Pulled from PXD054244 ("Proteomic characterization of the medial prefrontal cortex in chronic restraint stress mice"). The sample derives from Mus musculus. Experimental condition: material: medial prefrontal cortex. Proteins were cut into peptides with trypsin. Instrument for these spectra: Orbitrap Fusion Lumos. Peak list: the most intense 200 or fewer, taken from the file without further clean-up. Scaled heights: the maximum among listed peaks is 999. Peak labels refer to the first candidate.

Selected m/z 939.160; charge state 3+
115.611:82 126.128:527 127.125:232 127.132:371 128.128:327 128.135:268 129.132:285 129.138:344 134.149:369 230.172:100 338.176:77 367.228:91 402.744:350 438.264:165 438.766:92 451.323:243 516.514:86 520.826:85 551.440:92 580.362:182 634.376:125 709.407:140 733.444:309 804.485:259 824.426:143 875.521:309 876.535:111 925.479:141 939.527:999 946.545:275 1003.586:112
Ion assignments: 126.128 reporter ion | 127.125 reporter ion | 127.132 reporter ion | 128.128 reporter ion | 128.135 reporter ion | 129.132 reporter ion | 129.138 reporter ion | 134.149 reporter ion | 451.323 y1 | 580.362 y2 | 634.376 b3 | 709.407 y3 | 733.444 b4 | 804.485 b5 | 824.426 y4 | 875.521 b6 | 925.479 y5 | 946.545 b7 | 1003.586 b8
Peptide call: [TMTpro]-LSEVAAAGTSVQEQNTTDEEK[TMTpro] (0.99)
Modified residues: a TMTpro tag on the N-terminus and a TMTpro tag on K21
Matched intensity: 68%
Bonds covered: 11 of 20
Protein: Protein CLEC16A (Clec16a, Q80U30)
Residues: 430-450
Taxon: Mus musculus
Precursor neutral mass: 2814.458 Da